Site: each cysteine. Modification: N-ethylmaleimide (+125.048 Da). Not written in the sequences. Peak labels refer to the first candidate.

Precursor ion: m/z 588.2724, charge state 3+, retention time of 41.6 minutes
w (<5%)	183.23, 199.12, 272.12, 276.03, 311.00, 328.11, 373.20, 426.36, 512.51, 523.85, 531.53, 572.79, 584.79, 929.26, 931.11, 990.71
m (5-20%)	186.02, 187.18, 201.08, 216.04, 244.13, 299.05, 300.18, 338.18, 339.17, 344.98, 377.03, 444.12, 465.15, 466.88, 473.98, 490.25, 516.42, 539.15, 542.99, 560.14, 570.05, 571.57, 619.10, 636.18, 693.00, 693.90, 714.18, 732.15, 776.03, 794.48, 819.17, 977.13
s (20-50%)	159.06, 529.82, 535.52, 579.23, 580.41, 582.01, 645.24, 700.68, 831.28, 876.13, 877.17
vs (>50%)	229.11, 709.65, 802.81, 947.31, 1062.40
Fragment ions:
ion	m/z
y11^2	709.65
y12^2	802.81
y10^2	645.24
b9^2 or y12^3	535.52
y13^2	831.28
b6	732.15
y10-H2O^2	636.18
b4 or y11^3	473.98
y2	338.18
b8^2 or y3	466.88
y8^2	516.42
b3	344.98
b6-H2O	714.18
Suggested sequence: TGWEEENSHLIEYR
Match probability: 0.99
Other possibilities: none found
PTMs: none
Error: -0.3 ppm
Share of listed intensity explained: 33%
Bond coverage: 6 of 13
Measured neutral mass: 1761.795 Da
Residues the ladder does not order: N7-E12, Y13-R14

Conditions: Protein cleavage by trypsin. The instrument was Orbitrap Fusion Lumos, and the fragmentation method was HCD. Low-resolution MS/MS; allow 0.5 m/z on fragment masses.